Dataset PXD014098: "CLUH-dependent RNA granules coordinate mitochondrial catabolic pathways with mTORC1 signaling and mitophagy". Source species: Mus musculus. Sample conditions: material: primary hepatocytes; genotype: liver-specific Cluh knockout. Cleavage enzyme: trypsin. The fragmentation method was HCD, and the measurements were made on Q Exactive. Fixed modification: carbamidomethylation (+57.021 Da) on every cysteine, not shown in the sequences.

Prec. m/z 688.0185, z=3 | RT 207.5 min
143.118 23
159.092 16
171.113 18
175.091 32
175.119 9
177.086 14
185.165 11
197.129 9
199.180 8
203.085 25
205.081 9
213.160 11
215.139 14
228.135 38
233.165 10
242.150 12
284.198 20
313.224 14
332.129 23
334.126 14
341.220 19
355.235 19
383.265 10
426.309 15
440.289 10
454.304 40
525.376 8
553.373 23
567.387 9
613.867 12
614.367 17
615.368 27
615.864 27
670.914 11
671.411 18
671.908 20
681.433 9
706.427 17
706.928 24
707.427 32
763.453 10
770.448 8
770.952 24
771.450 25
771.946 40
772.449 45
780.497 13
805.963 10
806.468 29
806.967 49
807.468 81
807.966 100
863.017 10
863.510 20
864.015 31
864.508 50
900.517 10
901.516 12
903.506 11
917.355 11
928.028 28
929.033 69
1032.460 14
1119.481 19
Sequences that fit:
  VAGLLVLNYSNDYNHWLA, 90%
PTMs: none | Error: +0.8 ppm | Intensity explained: 18% | From protein: Carbamoyl-phosphate synthase [ammonia], mitochondrial (Cps1, Q8C196) | Residues: 128-145 | Organism: Mus musculus | Residues whose order the peaks leave open: V1-A2, L7-N8, N11-A18
Marked peaks: 1032.460 y8 | 1119.481 y9 | 171.113 b2 | 228.135 b3 | 341.220 b4 | 454.304 b5 | 553.373 b6 | 780.497 b8 | 143.118 a2 | 313.224 a4 | 426.309 a5 | 525.376 a6 | 159.092 immonium W